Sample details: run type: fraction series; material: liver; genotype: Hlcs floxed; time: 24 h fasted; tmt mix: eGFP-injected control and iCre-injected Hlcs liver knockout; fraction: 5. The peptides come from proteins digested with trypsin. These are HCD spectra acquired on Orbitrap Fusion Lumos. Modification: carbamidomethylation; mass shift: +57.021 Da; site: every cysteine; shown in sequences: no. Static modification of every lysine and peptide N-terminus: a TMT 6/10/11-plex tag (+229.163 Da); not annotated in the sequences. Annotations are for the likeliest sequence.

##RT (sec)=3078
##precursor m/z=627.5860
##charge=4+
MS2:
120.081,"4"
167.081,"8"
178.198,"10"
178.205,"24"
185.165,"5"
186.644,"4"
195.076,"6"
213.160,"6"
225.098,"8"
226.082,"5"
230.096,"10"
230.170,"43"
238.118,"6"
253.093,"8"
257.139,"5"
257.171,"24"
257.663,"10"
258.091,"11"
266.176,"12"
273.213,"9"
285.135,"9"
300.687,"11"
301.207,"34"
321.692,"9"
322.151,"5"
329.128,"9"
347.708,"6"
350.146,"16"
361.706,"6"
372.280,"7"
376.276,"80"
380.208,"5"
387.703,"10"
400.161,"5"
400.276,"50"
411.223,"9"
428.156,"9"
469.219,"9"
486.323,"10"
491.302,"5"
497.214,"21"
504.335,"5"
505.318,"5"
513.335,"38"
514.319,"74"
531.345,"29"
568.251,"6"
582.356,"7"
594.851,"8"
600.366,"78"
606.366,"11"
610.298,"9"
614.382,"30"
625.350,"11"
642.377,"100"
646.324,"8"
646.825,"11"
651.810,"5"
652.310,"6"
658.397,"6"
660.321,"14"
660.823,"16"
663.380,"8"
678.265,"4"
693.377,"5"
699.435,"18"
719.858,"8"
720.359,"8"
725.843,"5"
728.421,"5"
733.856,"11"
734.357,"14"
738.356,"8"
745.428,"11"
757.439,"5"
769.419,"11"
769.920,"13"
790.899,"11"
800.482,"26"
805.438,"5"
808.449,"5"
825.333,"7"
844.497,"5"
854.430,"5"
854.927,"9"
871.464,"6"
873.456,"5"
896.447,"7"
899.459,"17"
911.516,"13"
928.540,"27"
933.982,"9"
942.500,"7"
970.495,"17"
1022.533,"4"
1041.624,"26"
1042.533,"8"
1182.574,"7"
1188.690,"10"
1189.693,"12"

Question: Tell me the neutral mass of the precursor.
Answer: The m/z less the proton mass (1.00728), all multiplied by 4, is 2506.315 Da.

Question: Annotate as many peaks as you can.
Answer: 376.276 y1 +K; 513.335 y2 +H; 257.171 y2^2; 600.366 y3 +S; 300.687 y3^2; 699.435 y4 +V; 800.482 y5 +T; 928.540 y6 +Q; 1041.624 y7 +I; 1188.690 y8 +F; 594.851 y8^2; 663.380 y9^2 +H; 769.419 y11^2 +PD; 301.207 b1 +A; 400.276 b2 +V; 514.319 b3 +N; 642.377 b4 +Q; 899.459 b6 +PC; 970.495 b7 +A; 1182.574 b9 +PD; 660.321 b10^2 +H; 733.856 b11^2 +F; 854.430 b13^2 +IQ; 582.356 y3-18; 911.516 y6-17; 625.350 b4-17; 651.810 b10-17^2; 273.213 a1; 372.280 a2; 486.323 a3; 614.382 a4; 871.464 a6; 942.500 a7; 225.098 SH internal; 230.096 PC-28 internal; 253.093 DH internal; 257.139 HF-28 internal; 258.091 PC internal; 285.135 HF internal; 329.128 PCA internal; 350.146 PDH internal; 400.161 DHF internal; 497.214 PDHF internal; 610.298 PDHFI internal; 678.265 PCAPDH internal; 738.356 PDHFIQ internal; 120.081 Imm-F; 230.170 tag ion; 652.310 b10-17^2 iso1; 660.823 b10^2 iso1; 734.357 b11^2 iso1; 769.920 y11^2 iso1; 854.927 b13^2 iso1; 1189.693 y8 iso1

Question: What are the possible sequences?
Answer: AVNQPCAPDHFIQTVSHK (0.99)